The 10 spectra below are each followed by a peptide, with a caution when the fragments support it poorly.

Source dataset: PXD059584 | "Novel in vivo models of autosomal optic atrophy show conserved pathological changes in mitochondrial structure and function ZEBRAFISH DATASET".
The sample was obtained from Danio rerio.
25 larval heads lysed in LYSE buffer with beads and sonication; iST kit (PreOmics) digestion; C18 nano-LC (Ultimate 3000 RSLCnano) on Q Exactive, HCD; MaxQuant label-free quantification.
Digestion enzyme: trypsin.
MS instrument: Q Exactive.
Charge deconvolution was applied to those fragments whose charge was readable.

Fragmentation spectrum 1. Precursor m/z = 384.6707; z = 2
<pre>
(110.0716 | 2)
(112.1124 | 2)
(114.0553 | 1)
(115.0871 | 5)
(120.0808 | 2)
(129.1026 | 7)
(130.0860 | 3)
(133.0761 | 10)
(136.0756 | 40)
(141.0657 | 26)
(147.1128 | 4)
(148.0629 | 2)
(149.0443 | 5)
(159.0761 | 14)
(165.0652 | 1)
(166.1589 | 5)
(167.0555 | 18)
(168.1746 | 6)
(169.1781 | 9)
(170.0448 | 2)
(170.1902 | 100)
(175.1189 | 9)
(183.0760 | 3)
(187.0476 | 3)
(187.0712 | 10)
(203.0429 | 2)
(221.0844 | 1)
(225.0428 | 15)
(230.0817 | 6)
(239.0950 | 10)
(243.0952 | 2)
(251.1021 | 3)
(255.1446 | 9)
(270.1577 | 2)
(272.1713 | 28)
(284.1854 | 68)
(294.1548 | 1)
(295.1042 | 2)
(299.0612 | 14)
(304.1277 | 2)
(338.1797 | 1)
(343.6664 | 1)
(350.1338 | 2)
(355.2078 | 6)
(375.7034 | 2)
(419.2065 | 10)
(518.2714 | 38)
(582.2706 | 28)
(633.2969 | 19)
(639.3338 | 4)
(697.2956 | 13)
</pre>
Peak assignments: -
Peptide call: unidentified

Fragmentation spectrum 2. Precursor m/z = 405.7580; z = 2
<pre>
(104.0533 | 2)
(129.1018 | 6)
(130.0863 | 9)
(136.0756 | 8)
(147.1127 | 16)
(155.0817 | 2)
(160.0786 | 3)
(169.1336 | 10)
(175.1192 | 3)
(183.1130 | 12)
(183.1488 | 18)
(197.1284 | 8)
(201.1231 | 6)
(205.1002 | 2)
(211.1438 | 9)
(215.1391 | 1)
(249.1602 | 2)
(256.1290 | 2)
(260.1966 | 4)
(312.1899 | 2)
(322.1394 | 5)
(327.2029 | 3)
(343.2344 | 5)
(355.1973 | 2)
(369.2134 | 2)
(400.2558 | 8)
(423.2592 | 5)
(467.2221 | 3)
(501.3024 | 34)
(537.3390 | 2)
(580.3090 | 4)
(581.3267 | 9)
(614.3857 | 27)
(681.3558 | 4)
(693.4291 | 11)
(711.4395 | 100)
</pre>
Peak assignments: 147.1127 y(1), 343.2344 y(3), 400.2558 y(4), 501.3024 y(5), 614.3857 y(6), 711.4395 y(7), 197.1284 b(2), 129.1018 y(1)-H2O, 130.0863 y(1)-NH3, 693.4291 y(7)-H2O, 169.1336 a(2), 155.0817 internal-GP, 183.1488 internal-PL-CO, 211.1438 internal-PL, 215.1391 internal-LT, 256.1290 internal-TGP, 312.1899 internal-PLT, 355.1973 internal-TGPV, 369.2134 internal-PLTG
Peptide call: VPLTGPVK [95%]
Intensity explained: 78% | Protein: Calcium-transporting ATPase (atp2a1, Q642Z0) | Location: 535-542

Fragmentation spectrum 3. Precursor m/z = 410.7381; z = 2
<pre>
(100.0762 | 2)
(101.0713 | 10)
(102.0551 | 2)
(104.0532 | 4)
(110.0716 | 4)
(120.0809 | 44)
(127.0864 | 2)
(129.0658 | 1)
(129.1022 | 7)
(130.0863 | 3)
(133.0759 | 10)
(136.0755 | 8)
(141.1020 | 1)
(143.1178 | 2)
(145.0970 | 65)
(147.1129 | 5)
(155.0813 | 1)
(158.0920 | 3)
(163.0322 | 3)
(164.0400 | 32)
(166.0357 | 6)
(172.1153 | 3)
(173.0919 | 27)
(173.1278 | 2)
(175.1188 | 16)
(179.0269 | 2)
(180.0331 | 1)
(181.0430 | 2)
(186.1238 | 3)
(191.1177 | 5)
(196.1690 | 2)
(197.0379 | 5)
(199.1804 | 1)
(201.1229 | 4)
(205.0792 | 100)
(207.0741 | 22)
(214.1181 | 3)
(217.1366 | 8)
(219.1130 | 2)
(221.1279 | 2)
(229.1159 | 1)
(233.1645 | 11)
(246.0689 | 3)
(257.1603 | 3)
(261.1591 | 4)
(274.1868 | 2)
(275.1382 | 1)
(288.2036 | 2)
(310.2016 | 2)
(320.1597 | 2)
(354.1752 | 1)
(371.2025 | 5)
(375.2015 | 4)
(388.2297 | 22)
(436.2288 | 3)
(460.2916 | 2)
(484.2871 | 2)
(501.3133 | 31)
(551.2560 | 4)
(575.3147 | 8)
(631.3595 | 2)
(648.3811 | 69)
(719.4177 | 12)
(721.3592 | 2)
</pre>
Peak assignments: 175.1188 y(1), 274.1868 y(2), 388.2297 y(3), 501.3133 y(4), 648.3811 y(5), 719.4177 y(6), 173.0919 b(2), 320.1597 b(3), 158.0920 y(1)-NH3, 257.1603 y(2)-NH3, 371.2025 y(3)-NH3, 484.2871 y(4)-NH3, 631.3595 y(5)-NH3, 155.0813 b(2)-H2O, 145.0970 a(2), 186.1238 internal-NV-CO, 191.1177 internal-AF-CO, 214.1181 internal-NV, 219.1130 internal-AF, 233.1645 internal-FI-CO, 261.1591 internal-FI, 375.2015 internal-FIN, 120.0809 imm. F
Peptide call: TAFINVR [98%]
Intensity explained: 54% | Protein: Titin isoform X1 (ttn.2, A0AC58GHF7) | Location: 20640-20646

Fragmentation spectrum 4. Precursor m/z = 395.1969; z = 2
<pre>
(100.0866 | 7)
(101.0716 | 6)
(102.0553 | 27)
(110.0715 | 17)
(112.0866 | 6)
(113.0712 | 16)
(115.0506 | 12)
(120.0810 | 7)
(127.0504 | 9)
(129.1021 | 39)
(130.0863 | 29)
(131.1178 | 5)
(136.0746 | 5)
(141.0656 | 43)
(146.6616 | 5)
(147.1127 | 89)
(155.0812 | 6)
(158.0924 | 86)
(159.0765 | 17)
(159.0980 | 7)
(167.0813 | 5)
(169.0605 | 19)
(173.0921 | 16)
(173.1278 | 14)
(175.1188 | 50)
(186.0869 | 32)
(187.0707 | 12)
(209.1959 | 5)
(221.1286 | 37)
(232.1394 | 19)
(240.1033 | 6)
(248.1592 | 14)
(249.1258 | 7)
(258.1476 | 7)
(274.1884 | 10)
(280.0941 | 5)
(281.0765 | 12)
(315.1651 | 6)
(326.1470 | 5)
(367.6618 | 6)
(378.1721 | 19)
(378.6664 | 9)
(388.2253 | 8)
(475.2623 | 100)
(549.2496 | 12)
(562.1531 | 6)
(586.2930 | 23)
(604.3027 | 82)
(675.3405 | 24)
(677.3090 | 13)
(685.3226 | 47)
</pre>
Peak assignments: 175.1188 y(1), 274.1884 y(2), 388.2253 y(3), 475.2623 y(4), 604.3027 y(5), 675.3405 y(6), 186.0869 b(2), 586.2930 y(5)-H2O, 169.0605 b(2)-NH3, 158.0924 a(2), 102.0553 imm. E, 112.0866 imm. R-NH3
Peptide call: NAESNVR [98%]
Intensity explained: 44% | Protein: ATP synthase F1 subunit epsilon (atp5f1e, F8W3H2) | Location: 38-44

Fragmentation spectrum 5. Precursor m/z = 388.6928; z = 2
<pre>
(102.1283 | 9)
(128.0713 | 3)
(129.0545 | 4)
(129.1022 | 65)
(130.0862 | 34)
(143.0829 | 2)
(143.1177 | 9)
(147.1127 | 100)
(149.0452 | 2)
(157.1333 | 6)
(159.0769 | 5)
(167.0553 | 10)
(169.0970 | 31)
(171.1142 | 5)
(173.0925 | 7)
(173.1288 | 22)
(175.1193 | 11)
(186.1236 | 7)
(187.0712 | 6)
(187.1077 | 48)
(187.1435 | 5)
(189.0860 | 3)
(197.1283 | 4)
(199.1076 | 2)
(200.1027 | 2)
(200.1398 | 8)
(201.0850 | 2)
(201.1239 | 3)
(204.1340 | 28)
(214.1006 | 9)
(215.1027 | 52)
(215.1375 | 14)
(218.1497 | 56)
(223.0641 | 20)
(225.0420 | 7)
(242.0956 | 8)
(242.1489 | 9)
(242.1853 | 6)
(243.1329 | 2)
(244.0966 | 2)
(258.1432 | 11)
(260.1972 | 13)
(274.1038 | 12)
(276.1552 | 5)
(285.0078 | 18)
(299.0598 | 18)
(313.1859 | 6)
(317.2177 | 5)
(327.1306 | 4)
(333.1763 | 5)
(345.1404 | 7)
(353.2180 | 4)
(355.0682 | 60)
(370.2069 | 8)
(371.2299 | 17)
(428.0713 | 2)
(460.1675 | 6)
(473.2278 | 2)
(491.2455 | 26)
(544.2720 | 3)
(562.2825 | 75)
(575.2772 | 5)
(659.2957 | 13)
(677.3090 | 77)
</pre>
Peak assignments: 147.1127 y(1), 218.1497 y(2), 333.1763 y(3), 491.2455 y(5), 562.2825 y(6), 677.3090 y(7), 215.1027 b(2), 129.1022 y(1)-H2O, 130.0862 y(1)-NH3, 200.1398 y(2)-H2O, 201.1239 y(2)-NH3, 544.2720 y(6)-H2O, 659.2957 y(7)-H2O, 187.1077 a(2), 258.1432 a(3), 159.0769 internal-TG, 173.0925 internal-AT, 187.0712 internal-DA, 274.1038 internal-TGD, 345.1404 internal-DATG
Peptide call: VDATGDAK [90%]
Intensity explained: 59% | Protein: High mobility group nucleosomal-binding domain 2 (hmgn2, Q3B732) | Location: 69-76

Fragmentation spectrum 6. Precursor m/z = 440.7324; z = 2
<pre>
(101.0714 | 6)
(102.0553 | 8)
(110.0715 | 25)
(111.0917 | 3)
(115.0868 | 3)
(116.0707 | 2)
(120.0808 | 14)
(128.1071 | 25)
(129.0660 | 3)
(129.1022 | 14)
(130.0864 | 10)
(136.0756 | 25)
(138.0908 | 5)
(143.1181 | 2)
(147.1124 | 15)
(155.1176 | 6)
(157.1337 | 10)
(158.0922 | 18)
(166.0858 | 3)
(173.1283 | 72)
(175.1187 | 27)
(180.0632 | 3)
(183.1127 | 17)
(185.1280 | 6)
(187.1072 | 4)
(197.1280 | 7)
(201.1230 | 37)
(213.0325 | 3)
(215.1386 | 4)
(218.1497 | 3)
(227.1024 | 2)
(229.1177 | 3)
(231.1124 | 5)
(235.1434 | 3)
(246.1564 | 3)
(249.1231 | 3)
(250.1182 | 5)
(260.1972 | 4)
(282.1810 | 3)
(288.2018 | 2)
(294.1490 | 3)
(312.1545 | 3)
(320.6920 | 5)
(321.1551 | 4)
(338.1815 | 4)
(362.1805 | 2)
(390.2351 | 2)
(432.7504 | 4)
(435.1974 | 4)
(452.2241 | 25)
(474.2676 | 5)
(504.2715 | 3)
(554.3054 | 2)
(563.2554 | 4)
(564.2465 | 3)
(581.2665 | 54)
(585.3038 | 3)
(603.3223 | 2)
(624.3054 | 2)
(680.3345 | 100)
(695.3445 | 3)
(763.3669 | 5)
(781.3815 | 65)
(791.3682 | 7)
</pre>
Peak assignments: 175.1187 y(1), 338.1815 y(2), 452.2241 y(3), 581.2665 y(4), 680.3345 y(5), 781.3815 y(6), 201.1230 b(2), 158.0922 y(1)-NH3, 321.1551 y(2)-NH3, 435.1974 y(3)-NH3, 563.2554 y(4)-H2O, 763.3669 y(6)-H2O, 183.1127 b(2)-H2O, 282.1810 b(3)-H2O, 173.1283 a(2), 229.1177 internal-VE, 102.0553 imm. E, 136.0756 imm. Y
Peptide call: VTVENYR [90%]
Intensity explained: 65% | Protein: Sidoreflexin (sfxn3, A1L257) | Location: 49-55

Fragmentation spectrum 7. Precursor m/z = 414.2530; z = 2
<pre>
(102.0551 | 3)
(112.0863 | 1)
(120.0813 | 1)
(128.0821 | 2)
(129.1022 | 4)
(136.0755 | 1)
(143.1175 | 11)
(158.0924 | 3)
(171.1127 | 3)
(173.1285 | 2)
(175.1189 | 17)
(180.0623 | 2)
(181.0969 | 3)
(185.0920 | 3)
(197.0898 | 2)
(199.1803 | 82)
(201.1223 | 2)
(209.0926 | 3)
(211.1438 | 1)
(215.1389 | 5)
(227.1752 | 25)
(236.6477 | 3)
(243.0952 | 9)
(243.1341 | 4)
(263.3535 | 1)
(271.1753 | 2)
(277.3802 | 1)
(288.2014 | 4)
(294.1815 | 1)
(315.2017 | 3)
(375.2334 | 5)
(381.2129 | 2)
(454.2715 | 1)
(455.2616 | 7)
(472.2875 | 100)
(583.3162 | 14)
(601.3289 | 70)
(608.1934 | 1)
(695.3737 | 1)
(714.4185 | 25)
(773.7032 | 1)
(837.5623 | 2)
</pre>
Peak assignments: 175.1189 y(1), 375.2334 y(3), 472.2875 y(4), 236.6477 y(4) 2+, 601.3289 y(5), 714.4185 y(6), 227.1752 b(2), 158.0924 y(1)-NH3, 455.2616 y(4)-NH3, 583.3162 y(5)-H2O, 199.1803 a(2), 173.1285 internal-IS-CO, 201.1223 internal-IS, 211.1438 internal-PI, 215.1389 internal-IE-CO, 243.1341 internal-IE, 102.0551 imm. E, 112.0863 imm. R-NH3
Peptide call: IIEPISR [80%]; alternatively IIEPSIR [5%]; alternatively something else [15%]

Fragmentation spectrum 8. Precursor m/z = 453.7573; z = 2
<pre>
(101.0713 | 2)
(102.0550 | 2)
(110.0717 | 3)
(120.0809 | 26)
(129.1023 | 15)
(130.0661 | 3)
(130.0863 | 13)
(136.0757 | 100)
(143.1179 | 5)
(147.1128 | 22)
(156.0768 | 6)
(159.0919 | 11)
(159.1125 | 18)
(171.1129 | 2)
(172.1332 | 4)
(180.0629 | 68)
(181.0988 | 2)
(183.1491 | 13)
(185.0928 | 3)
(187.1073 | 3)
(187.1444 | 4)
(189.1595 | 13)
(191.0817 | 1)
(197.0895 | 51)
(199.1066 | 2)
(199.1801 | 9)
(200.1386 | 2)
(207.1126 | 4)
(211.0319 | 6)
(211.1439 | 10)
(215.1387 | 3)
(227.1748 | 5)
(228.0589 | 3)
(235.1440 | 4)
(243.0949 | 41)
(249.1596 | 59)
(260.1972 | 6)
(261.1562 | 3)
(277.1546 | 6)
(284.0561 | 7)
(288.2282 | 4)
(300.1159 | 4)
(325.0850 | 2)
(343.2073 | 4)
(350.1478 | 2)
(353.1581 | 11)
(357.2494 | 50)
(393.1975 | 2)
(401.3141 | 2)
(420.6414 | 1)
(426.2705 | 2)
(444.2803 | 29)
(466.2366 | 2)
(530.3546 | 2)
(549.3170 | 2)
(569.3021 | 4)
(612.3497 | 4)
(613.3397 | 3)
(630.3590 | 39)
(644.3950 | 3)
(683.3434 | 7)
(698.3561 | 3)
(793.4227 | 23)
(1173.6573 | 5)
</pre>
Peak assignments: 147.1128 y(1), 260.1972 y(2), 357.2494 y(3), 444.2803 y(4), 630.3590 y(5), 793.4227 y(6), 277.1546 b(2), 129.1023 y(1)-H2O, 130.0863 y(1)-NH3, 426.2705 y(4)-H2O, 612.3497 y(5)-H2O, 613.3397 y(5)-NH3, 249.1596 a(2), 183.1491 internal-PI-CO, 185.0928 internal-SP, 211.1439 internal-PI, 350.1478 internal-YW, 136.0757 imm. Y, 159.0919 imm. W
Peptide call: LYWSPIK [98%]
Intensity explained: 53% | Protein: Glutathione peroxidase (gpx9, F1QTD7) | Location: 88-94

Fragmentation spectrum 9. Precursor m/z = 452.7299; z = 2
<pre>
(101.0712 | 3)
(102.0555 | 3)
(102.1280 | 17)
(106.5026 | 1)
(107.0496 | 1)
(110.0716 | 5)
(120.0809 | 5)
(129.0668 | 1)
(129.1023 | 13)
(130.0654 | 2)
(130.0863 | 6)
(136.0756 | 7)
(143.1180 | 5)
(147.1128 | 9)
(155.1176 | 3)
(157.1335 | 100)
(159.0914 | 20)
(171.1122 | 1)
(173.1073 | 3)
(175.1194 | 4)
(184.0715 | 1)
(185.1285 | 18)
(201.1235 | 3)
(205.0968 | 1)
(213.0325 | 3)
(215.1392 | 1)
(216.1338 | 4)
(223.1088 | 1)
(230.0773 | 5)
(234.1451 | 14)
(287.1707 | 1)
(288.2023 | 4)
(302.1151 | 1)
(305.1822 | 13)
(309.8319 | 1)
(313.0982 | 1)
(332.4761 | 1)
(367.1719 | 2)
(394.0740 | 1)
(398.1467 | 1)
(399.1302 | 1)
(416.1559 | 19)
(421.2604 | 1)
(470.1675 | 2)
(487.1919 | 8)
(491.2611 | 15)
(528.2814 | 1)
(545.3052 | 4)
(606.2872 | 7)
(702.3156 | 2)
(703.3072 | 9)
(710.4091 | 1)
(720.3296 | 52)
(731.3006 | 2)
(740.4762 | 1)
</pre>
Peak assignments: 147.1128 y(1), 234.1451 y(2), 305.1822 y(3), 491.2611 y(4), 606.2872 y(5), 720.3296 y(6), 185.1285 b(2), 129.1023 y(1)-H2O, 130.0863 y(1)-NH3, 216.1338 y(2)-H2O, 287.1707 y(3)-H2O, 702.3156 y(6)-H2O, 703.3072 y(6)-NH3, 157.1335 a(2), 230.0773 internal-ND, 302.1151 internal-DW, 416.1559 internal-NDW, 487.1919 internal-NDWA, 159.0914 imm. W
Peptide call: AINDWASK [95%]
Intensity explained: 76% | Protein: Serpin H1 (serpinh1a, A8WFU6) | Location: 157-164

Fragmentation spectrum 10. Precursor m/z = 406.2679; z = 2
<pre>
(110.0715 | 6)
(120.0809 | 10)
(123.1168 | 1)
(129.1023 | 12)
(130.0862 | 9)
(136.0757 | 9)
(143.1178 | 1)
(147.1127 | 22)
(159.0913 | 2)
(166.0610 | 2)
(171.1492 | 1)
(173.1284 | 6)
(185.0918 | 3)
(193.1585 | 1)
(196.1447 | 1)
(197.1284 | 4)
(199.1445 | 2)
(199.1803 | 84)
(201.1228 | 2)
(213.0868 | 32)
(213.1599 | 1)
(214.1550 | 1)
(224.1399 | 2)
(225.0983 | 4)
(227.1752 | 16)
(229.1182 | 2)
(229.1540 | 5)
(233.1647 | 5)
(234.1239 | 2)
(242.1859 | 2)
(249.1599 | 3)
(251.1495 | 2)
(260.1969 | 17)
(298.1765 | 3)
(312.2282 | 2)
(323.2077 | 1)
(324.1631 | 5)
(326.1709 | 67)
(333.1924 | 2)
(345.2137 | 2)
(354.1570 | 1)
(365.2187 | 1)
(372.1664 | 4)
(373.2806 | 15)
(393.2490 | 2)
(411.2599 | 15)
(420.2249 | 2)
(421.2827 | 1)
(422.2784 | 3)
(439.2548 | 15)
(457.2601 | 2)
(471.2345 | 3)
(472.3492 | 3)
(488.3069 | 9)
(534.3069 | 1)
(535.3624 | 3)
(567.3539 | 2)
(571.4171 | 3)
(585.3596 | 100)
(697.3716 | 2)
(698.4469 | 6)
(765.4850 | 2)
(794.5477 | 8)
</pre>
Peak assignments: 147.1127 y(1), 260.1969 y(2), 373.2806 y(3), 488.3069 y(4), 585.3596 y(5), 698.4469 y(6), 227.1752 b(2), 439.2548 b(4), 129.1023 y(1)-H2O, 130.0862 y(1)-NH3, 242.1859 y(2)-H2O, 567.3539 y(5)-H2O, 199.1803 a(2), 411.2599 a(4), 185.0918 internal-PD-CO, 201.1228 internal-DL-CO, 213.0868 internal-PD, 229.1182 internal-DL, 326.1709 internal-LPD
Peptide call: ILPDLIK [95%]
Intensity explained: 77% | Protein: Glutamine--fructose-6-phosphate aminotransferase [isomerizing] 1 isoform X1 (gfpt1, A0AC58G7W6) | Location: 513-519